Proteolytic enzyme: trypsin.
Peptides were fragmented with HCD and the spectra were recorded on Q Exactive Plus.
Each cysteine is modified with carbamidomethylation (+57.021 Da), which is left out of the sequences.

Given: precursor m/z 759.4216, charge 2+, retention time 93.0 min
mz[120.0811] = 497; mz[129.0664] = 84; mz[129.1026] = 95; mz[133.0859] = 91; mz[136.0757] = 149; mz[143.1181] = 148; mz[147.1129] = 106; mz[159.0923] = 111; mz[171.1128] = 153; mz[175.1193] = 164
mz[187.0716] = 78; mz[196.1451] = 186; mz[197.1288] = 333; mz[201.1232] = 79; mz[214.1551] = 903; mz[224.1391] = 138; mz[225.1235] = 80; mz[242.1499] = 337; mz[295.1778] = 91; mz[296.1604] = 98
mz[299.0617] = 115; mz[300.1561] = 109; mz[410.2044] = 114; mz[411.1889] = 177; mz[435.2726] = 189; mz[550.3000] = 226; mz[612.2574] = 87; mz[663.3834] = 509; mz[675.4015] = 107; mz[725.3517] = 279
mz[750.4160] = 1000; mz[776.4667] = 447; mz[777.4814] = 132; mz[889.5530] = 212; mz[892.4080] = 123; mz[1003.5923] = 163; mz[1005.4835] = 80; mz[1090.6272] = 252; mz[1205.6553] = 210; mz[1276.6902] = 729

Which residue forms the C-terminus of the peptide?
Arginine (R).

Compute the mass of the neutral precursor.
First m/z − 1.00728, then × 2: 1516.829 Da.

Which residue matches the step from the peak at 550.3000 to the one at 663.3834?
Observed 113.0834, residue mass 113.0841, matched to leucine or isoleucine (L/I).

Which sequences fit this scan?
QIADSNLIIDFLR
Match confidence: 99%

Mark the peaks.
120.0811 = immonium F; 175.1193 = y1; 187.0716 = int AD; 214.1551 = a2; 224.1391 = b2-H2O; 225.1235 = b2-NH3; 242.1499 = b2; 295.1778 = b3-H2O; 296.1604 = b3-NH3; 300.1561 = int IAD; 410.2044 = b4-H2O; 411.1889 = b4-NH3; 435.2726 = y3; 550.3000 = y4; 612.2574 = b6-NH3; 663.3834 = y5; 725.3517 = b7-NH3; 750.4160 = prec-H2O 2+; 776.4667 = y6; 889.5530 = y7; 1003.5923 = y8; 1090.6272 = y9; 1205.6553 = y10; 1276.6902 = y11

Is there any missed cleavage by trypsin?
There are none.

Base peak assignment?
m/z 750.4160 = prec-H2O 2+; the whole peptide after loss of water.

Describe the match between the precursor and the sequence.
From the calculated m/z, 759.4197, an error of +2.4 ppm follows.

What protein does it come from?
Homeobox domain-containing protein (WBGene00095876, A0A8R1U5L4, Pristionchus pacificus), residues 564 to 576.